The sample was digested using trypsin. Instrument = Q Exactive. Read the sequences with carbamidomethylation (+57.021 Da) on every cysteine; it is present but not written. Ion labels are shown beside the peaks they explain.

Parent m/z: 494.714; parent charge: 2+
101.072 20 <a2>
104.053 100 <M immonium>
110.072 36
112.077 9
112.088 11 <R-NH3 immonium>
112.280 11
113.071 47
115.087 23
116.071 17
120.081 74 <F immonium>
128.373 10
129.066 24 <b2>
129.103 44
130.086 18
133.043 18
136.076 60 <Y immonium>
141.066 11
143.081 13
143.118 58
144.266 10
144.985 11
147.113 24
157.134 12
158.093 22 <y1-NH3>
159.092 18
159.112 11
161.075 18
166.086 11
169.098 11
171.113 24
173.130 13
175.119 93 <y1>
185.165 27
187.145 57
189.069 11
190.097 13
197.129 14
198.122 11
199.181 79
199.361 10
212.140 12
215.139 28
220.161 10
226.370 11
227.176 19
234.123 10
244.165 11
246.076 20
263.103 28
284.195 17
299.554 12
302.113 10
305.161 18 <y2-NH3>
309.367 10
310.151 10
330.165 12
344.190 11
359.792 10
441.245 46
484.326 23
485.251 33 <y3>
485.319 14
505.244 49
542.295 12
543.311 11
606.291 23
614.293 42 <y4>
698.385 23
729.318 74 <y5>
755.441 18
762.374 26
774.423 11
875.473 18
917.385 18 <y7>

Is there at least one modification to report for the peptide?
No reportable modification.

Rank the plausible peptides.
AGMDEYFR
Est. probability: 99%

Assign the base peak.
The ion observed at m/z 104.053 is M immonium. It represents the immonium ion of methionine.

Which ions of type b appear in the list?
b2.